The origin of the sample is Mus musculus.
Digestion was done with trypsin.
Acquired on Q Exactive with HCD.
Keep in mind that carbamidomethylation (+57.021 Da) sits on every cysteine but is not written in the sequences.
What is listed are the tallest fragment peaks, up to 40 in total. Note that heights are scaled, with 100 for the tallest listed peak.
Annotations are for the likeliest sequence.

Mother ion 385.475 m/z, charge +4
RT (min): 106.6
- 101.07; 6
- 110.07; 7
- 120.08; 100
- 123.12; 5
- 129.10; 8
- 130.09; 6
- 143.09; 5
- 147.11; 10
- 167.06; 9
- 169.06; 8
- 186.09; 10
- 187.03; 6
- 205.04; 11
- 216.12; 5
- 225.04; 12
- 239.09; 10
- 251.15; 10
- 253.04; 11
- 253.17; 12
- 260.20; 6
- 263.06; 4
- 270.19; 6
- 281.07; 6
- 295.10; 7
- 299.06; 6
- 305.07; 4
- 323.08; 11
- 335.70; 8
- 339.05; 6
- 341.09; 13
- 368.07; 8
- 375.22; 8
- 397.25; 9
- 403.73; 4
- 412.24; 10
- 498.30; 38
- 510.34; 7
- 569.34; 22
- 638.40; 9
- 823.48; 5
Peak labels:
147.11 → y1+ +K
260.20 → y2+ +L
397.25 → y3+ +H
510.34 → y4+ +L
638.40 → y5+ +Q
823.48 → y7+ +GQ
412.24 → y7++
270.19 → b2+ +LR
498.30 → b4+ +LD
569.34 → b5+ +A
129.10 → y1-H2O+
130.09 → y1-NH3+
375.22 → y6-NH3++
403.73 → y7-NH3++
253.17 → b2-NH3+
186.09 → internal GQ
251.15 → internal LH
101.07 → immonium Q
110.07 → immonium H
120.08 → immonium F
Putative peptide: LRLDAFGQQLHLK
Posterior probability: 0.99
Alternatives: -
Mods: none
Elemental formula: C70H115N21O18
Backbone bonds with an ion: 9 of 12
Source protein: A disintegrin and metalloproteinase with thrombospondin motifs 1 (Adamts1, P97857)
Protein positions: 81-93
Taxon: Mus musculus
Residues whose order the peaks leave open: L1-R2, L3-D4, G7-Q8